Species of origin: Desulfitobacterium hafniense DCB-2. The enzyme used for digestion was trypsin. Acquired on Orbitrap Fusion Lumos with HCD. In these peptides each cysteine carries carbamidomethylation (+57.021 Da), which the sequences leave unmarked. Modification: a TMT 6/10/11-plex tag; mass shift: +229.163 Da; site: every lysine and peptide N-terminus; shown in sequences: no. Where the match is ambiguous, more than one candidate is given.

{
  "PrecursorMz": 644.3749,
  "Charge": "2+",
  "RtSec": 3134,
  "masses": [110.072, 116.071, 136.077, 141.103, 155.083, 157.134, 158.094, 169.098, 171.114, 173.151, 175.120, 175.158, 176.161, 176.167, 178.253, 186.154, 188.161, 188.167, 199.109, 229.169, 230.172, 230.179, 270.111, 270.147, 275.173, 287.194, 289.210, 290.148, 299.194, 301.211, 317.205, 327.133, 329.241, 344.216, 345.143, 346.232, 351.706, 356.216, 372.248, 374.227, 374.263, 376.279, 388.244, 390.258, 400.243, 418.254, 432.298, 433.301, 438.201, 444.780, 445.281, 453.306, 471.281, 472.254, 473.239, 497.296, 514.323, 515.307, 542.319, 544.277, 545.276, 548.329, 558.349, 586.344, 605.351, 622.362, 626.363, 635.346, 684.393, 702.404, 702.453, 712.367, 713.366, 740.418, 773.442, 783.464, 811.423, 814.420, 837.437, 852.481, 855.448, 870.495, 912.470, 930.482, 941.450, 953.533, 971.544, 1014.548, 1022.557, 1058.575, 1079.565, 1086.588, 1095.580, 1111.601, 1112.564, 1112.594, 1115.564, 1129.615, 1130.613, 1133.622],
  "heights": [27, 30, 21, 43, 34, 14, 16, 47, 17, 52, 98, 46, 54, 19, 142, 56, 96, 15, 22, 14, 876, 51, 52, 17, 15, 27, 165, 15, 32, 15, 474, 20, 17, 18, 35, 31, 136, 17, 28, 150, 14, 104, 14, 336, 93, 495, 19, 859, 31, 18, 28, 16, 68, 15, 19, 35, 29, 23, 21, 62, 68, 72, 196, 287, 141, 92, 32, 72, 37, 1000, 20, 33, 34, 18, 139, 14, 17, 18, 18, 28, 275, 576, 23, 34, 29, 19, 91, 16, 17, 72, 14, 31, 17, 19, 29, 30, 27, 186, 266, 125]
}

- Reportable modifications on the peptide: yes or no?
  Modifications to report: none.

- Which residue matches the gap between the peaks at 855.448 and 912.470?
  The spacing comes out at 57.022. That corresponds to glycine (G), residue mass 57.021.

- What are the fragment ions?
  internal-PA-CO = 141.103, internal-PG = 155.083, internal-PA = 169.098, internal-TP-CO = 171.114, internal-TP = 199.109, tag ion = 230.172, internal-PGD = 270.111, internal-TPA = 270.147, a1 = 289.210, b1 = 317.205, internal-PGDG = 327.133, y5++ = 351.706, y1 = 376.279, a2 = 390.258, b2-H2O = 400.243, b2 = 418.254, y2 = 433.301, internal-PAPGD = 438.201, b3-H2O = 497.296, b3 = 515.307, y3 = 548.329, a4 = 558.349, b4 = 586.344, y4 = 605.351, y5-H2O = 684.393, y5 = 702.404, b6 = 740.418, y6 = 773.442, b7-H2O = 837.437, y7-H2O = 852.481, b7 = 855.448, y7 = 870.495, b8 = 912.470, y8-H2O = 953.533, y8 = 971.544

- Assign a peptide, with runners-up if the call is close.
  1. STPAPGDGK - 99%

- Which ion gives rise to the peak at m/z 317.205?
  Peak at m/z 317.205, assigned b1: the first residue (S), charge 1+.

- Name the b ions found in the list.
  b1, b2, b3, b4, b6, b7 and b8.

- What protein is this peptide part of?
  Uncharacterized protein (Dhaf_3035, B8FZZ7), residues 355 to 363.

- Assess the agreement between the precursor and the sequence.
  The theoretical m/z is 644.3691, which gives an error of +9.0 ppm.